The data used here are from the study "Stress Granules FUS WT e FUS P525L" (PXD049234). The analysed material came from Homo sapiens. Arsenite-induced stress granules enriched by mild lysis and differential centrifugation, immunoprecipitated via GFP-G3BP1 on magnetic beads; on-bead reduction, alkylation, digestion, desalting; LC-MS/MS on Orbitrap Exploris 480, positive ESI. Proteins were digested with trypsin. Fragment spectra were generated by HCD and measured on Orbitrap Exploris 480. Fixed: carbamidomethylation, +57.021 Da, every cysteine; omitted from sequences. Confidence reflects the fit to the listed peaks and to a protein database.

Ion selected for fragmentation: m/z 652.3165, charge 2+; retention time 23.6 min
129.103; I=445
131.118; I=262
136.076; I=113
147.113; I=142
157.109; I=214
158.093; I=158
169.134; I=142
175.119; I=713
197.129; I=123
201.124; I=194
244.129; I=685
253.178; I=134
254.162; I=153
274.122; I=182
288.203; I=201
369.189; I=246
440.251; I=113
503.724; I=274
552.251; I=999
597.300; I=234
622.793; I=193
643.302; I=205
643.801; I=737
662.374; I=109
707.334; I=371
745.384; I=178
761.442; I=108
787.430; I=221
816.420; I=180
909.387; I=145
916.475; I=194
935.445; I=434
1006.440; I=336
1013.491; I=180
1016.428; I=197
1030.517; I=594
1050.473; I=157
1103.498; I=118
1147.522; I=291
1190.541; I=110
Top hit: RPDLDCMAGLR
Assignment confidence: 0.99
Alternatives: -
Modifications: only the fixed ones; Formula: C52H90N18O17S2; Error: +0.9 ppm; Intensity explained: 38%; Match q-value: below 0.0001; Protein: Centrosomal protein of 78 kDa (CEP78, Q5JTW2); Species: Homo sapiens; Stretches of unproven order: L4-D5, C6-G9
Fragment matches: 157.109 (y1-H2O) | 158.093 (y1-NH3) | 175.119 (y1) | 254.162 (b2) | 288.203 (y2) | 369.189 (b3) | 597.300 (b5) | 643.801 (parent-NH3^2) | 707.334 (y6) | 935.445 (y8) | 1016.428 (b9) | 1050.473 (y9) | 1147.522 (y10)